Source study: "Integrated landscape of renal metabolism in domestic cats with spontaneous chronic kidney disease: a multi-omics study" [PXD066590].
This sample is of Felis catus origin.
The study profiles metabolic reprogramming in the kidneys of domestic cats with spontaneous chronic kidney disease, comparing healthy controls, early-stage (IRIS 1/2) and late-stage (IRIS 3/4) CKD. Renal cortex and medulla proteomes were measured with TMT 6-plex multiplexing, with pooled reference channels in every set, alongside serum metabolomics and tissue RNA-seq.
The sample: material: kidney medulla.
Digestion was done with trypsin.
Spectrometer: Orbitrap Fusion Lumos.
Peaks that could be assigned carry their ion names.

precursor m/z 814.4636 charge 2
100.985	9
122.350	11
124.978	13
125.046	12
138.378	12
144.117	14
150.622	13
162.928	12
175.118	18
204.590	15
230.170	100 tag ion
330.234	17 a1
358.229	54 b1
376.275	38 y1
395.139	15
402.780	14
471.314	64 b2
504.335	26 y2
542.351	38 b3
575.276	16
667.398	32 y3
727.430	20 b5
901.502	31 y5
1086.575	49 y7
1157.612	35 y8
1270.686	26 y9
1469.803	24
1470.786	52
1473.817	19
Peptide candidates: {"(+229.16)-QLAGQSFYQK(+229.16)": "99%"}
Mods: a TMT 6/10/11-plex tag on the N-terminus and a TMT 6/10/11-plex tag on K10 | Chemical formula: C69[13C]8H120N16[15N]2O20 | Monoisotopic mass: 1626.9135 Da | Precursor mass error: -0.5 ppm | Share of listed intensity explained: 66% | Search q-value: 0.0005 | Source protein: Filamin binding LIM protein 1 (FBLIM1, A0ABI8ANN9) | Protein's organism: Felis catus | Order taken from the database: G4-Q5, S6-F7